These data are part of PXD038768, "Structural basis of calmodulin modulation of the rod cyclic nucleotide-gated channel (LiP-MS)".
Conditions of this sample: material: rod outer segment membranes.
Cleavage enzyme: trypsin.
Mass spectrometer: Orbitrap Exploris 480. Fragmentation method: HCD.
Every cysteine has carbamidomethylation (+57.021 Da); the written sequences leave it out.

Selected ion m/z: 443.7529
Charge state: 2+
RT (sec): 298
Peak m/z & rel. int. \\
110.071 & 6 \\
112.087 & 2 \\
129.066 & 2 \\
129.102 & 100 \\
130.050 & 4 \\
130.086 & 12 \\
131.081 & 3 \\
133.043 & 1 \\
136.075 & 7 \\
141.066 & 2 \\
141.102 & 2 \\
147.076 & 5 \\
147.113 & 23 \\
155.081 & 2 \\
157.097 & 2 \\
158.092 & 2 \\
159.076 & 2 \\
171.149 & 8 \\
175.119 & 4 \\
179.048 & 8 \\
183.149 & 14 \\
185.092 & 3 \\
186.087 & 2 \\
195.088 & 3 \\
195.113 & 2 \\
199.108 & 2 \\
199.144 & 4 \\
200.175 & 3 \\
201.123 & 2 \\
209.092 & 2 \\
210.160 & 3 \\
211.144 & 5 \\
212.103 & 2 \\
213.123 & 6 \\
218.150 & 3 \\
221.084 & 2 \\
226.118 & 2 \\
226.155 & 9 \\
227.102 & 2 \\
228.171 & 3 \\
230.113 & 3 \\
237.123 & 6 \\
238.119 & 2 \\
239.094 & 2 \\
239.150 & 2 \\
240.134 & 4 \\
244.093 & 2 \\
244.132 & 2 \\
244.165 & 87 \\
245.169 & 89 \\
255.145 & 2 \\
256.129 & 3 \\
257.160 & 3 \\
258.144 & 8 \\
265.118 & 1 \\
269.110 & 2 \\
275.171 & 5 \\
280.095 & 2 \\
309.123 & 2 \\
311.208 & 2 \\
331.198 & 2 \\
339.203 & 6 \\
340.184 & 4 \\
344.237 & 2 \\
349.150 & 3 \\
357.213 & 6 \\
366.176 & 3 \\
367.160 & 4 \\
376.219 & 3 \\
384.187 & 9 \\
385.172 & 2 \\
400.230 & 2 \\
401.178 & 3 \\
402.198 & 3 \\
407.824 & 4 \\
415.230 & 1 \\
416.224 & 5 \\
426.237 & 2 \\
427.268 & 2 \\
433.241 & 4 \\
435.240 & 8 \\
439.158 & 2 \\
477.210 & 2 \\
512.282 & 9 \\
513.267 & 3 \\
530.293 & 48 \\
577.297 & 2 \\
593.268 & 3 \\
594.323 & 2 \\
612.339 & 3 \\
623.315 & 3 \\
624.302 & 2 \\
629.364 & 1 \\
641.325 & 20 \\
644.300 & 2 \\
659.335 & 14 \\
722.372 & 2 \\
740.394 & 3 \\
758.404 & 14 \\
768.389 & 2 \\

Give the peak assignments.
m/z 147.113: y1
m/z 275.171: y2
m/z 376.219: y3
m/z 433.241: y4
m/z 530.293: y5
m/z 659.335: y6
m/z 758.404: y7
m/z 228.171: b2
m/z 357.213: b3
m/z 612.339: b6
m/z 740.394: b7
m/z 129.102: y1-H2O
m/z 130.086: y1-NH3
m/z 257.160: y2-H2O
m/z 258.144: y2-NH3
m/z 415.230: y4-H2O
m/z 512.282: y5-H2O
m/z 513.267: y5-NH3
m/z 641.325: y6-H2O
m/z 210.160: b2-H2O
m/z 211.144: b2-NH3
m/z 339.203: b3-H2O
m/z 340.184: b3-NH3
m/z 594.323: b6-H2O
m/z 200.175: a2
m/z 435.240: precursor-NH3++
m/z 238.119: int(PGT-H2O)
m/z 256.129: int(PGT)
m/z 384.187: int(PGTQ)
m/z 385.172: int(EPGT)

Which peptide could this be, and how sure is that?
KVEPGTQK, 0.99

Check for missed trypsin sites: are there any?
Yes, 1; the enzyme did not cut after K1.

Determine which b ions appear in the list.
b2, b3, b6 and b7.

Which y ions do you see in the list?
y1, y2, y3, y4, y5, y6 and y7.